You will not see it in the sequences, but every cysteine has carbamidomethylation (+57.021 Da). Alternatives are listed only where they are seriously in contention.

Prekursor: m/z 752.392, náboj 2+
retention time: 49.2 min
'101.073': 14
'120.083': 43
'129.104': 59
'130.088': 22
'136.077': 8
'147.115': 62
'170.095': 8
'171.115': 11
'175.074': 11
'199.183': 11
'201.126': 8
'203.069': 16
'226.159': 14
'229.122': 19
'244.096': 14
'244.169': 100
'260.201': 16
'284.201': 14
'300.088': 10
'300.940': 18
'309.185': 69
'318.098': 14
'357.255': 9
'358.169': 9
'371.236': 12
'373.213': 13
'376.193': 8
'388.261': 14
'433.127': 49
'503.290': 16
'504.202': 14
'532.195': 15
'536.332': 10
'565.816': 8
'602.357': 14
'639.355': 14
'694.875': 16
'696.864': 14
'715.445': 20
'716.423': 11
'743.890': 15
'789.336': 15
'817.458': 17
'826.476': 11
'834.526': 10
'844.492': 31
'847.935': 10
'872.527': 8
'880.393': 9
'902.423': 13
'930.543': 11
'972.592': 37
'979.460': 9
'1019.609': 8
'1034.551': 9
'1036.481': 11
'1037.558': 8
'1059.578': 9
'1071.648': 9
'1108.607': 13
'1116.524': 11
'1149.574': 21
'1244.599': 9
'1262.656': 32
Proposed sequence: DSDDVKEIVDQIK
Assignment confidence: 99%
Competing matches: none
PTMs: none
Molecular formula: C63H106N16O26
Theoretical neutral mass: 1502.7464 Da
From protein: DNA topoisomerase 1 (topA, A0A1D2KVS2)
Residues: 220-232
Measured neutral mass: 1502.769 Da
Matched peaks:
y1: 147.115
y2: 260.201
y3: 388.261
y4: 503.290
y5: 602.357
y6: 715.445
y7: 844.492
y8: 972.592
y9: 1071.648
y9++: 536.332
y12++: 694.875
b2: 203.069
b3: 318.098
b4: 433.127
b5: 532.195
b7: 789.336
b8: 902.423
b10: 1116.524
y1-H2O: 129.104
y1-NH3: 130.088
y3-NH3: 371.236
y7-H2O: 826.476
b3-H2O: 300.088
a2: 175.074
a5: 504.202
immonium Q: 101.073

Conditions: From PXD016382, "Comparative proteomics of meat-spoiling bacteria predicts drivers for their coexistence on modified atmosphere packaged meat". Sample conditions: material: bacterial cells; medium: meat simulation medium; time: exponential growth phase. Cleavage enzyme: trypsin. Fragmentation was carried out by HCD, with Q Exactive HF-X as the instrument.